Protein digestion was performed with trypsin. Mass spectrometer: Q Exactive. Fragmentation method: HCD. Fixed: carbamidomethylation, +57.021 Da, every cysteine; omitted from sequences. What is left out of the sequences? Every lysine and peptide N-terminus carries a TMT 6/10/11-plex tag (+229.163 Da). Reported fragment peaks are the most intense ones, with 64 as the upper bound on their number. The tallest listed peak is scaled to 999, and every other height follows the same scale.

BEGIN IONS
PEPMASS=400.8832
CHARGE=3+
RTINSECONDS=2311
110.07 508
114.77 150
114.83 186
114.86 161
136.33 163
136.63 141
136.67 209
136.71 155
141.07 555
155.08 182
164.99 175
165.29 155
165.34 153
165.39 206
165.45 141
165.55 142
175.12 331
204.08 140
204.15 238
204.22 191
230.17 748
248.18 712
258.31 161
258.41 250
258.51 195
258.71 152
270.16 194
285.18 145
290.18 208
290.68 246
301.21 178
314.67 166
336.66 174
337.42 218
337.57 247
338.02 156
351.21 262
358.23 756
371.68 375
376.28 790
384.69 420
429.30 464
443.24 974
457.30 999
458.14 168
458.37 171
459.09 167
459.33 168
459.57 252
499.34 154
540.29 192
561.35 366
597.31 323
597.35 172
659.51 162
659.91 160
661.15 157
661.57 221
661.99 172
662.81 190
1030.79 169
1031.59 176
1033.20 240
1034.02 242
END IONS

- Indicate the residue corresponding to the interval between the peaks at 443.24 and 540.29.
  For a gap of 97.05, the match is proline (P), with residue mass 97.05.

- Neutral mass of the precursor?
  M = (m/z − 1.00728) × 3 = 1199.628 Da.

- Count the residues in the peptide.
  The peptide is 10 residues long.

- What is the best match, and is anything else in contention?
  AGVM[Oxidation]GPPGNR
Certainty: 0.99

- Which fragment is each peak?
  - y1, 175.12
- cleaved tag, 230.17
- b1, 301.21
- b2, 358.23
- a3, 429.30
- y4, 443.24
- b3, 457.30
- y5, 540.29
- y6, 597.31
- b5-CH4SO, 597.35

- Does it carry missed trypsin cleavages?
  No, none.